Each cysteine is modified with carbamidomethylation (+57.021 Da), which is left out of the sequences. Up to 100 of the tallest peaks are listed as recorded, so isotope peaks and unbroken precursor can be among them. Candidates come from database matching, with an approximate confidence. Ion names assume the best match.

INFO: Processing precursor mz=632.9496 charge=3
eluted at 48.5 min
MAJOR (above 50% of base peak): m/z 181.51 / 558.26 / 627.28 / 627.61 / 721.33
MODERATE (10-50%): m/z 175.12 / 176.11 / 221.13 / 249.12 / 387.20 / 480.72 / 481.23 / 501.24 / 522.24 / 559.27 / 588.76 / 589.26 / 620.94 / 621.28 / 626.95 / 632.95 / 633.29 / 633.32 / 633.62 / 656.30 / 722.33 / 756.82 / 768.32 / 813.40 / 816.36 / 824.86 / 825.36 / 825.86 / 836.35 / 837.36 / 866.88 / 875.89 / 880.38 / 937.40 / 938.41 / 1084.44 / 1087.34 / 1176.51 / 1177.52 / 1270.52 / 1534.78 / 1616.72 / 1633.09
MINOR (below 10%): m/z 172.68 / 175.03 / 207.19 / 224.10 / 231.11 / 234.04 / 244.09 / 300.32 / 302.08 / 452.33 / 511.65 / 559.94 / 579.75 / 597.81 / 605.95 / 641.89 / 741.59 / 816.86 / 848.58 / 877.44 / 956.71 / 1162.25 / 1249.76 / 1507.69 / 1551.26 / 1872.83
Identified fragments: 175.12 y1 +R, 387.20 y3 +PD, 501.24 y4 +N, 558.26 y5 +G, 721.33 y6 +Y, 836.35 y7 +D, 937.40 y8 +T, 1084.44 y9 +M[Oxidation], 1270.52 y10 +W, 768.32 y13^2+ +GHA, 824.86 y14^2+ +I, 249.12 b2 +FT, 813.40 b7, 480.72 b8^2+ +M[Oxidation], 1176.51 b10 +TD, 588.76 b10^2+, 231.11 b2-H2O, 522.24 b9-H2O^2+, 579.75 b10-H2O^2+, 221.13 a2, 626.95 p-H2O^3+, 632.95 p^3+, 559.27 y5 isotope, 589.26 b10^2+ isotope, 627.28 p-H2O^3+ isotope, 627.61 p-H2O^3+ 2nd isotope, 633.29 p^3+ isotope, 633.62 p^3+ 2nd isotope, 722.33 y6 isotope, 825.36 y14^2+ isotope, 825.86 y14^2+ 2nd isotope, 837.36 y7 isotope, 938.41 y8 isotope, 1177.52 b10 isotope
Best match: FTIGHAWM[Oxidation]TDYGNPDR (almost certain)
Modified residues: oxidation on M8
Calculated mass: 1895.8261 Da
Intensity explained: 63%
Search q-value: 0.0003
Measured neutral mass: 1895.827 Da

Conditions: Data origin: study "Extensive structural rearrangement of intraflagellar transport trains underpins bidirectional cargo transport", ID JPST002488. Sample from Chlamydomonas reinhardtii. Sample conditions: strain: CC-4422 (dhc1b-3, mt+); genotype: dhc1b-3 temperature-sensitive dynein-2 heavy chain mutant; material: cilia; treatment: 34 °C for 10 hours, in situ DSSO cross-linking; medium: Tris-acetate-phosphate (TAP); extract: DSSO cross-linked peptides, size exclusion chromatography fraction; fraction: SEC B12. The proteins underwent trypsin digestion. Spectra from Orbitrap Eclipse.